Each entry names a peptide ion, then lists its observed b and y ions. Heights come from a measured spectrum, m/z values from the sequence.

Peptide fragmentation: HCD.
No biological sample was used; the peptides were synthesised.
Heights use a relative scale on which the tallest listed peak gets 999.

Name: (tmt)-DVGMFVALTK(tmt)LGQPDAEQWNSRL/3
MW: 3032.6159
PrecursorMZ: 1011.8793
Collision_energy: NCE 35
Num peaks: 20
345.197 999 b1
375.235 111 y3
444.266 278 b2
501.287 222 b3
632.328 278 b4
675.357 55 y5
760.949 278 b10^2+
779.396 278 b5
803.416 166 y6
817.491 166 b11^2+
846.002 111 b12^2+
878.464 222 b6
910.031 222 b13^2+
949.501 222 b7
1003.496 444 y8
1016.071 55 b15^2+
1062.586 111 b8
1163.633 55 b9
1215.575 222 y10
1400.655 166 y12

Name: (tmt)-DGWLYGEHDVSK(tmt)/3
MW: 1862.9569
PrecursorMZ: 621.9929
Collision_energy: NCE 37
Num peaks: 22
345.197 240 b1
376.276 420 y1
402.219 120 b2
407.735 390 y5^2+
463.308 939 y2
472.256 20 y6^2+
500.767 60 y7^2+
562.376 769 y3
582.298 40 y8^2+
588.298 779 b3
594.288 150 b8^2+
651.801 440 b9^2+
677.403 999 y4
701.382 799 b4
814.462 180 y5
864.445 300 b5
921.467 400 b6
943.505 30 y6
1000.526 110 y7
1050.509 589 b7
1163.589 60 y8
1302.595 30 b9

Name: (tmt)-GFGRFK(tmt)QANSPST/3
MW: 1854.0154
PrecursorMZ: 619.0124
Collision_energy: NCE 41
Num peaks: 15
120.066 240 y1
207.098 320 y2
287.192 240 b1
304.150 999 y3
324.195 180 b4^2+
391.182 150 y4
434.260 220 b2
491.282 210 b3
576.358 170 b6^2+
640.387 260 b7^2+
675.906 260 b8^2+
682.878 70 y10^2+
732.927 689 b9^2+
776.443 390 b10^2+
794.451 180 b5

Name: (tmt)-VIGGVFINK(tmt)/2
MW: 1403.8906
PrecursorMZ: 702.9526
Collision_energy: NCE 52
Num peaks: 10
329.239 999 b1
376.276 190 y1
442.323 220 b2
490.319 170 y2
499.344 260 b3
556.366 500 b4
603.403 50 y3
655.434 140 b5
750.471 20 y4
802.502 30 b6